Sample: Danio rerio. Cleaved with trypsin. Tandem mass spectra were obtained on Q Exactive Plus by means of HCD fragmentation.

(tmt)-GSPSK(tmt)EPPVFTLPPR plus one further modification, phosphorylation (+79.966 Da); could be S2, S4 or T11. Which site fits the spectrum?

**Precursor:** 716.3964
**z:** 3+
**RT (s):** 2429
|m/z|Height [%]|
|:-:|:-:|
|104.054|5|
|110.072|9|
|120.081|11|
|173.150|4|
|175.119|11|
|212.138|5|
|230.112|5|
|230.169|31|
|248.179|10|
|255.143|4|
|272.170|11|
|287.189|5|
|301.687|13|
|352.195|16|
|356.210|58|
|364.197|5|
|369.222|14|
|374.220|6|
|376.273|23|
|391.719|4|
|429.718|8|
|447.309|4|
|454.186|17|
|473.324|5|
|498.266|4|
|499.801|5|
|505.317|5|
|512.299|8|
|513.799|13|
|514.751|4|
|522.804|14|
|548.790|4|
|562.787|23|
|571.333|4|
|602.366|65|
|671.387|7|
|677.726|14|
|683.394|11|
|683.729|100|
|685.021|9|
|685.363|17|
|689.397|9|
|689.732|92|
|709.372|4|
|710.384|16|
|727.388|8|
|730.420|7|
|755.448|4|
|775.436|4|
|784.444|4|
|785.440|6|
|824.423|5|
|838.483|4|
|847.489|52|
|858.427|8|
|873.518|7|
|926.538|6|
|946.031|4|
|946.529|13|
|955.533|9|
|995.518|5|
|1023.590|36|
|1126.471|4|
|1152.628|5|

Ion evidence (b2+ at 454.186 and y13++ at 847.489) fits S2, not S4. On the basis of b6++ at 562.787, y13++ at 847.489 and y9+ at 1023.590, the site that fits is S2, not T11. (tmt)-GS(ph)PSK(tmt)EPPVFTLPPR, with S2 as the site.

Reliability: 0.98
Explained peaks: 683.729 -> prec-H3PO4+++ | 356.210 -> b2-H3PO4+ | 847.489 -> y13++ | 1023.590 -> y9+ | 230.169 -> cleaved tag | 562.787 -> b6++ | 454.186 -> b2+ | 710.384 -> prec-H2O+++ | 352.195 -> y3-NH3+ | 369.222 -> y3+ | 513.799 -> b6-H3PO4++ | 175.119 -> y1+ | 272.170 -> y2+ | 120.081 -> immonium F | 512.299 -> y9++ | 671.387 -> int(PSK(tmt)E) | 730.420 -> y6+ | 926.538 -> y8+ | 287.189 -> b1+ | 824.423 -> b11-H2O++ | 1152.628 -> y10+ | 995.518 -> b5+ | 709.372 -> b9++ | 498.266 -> b5++ | 255.143 -> y2-NH3+ | 838.483 -> y13-H2O++ | 755.448 -> y11++ | 784.444 -> b11-H3PO4++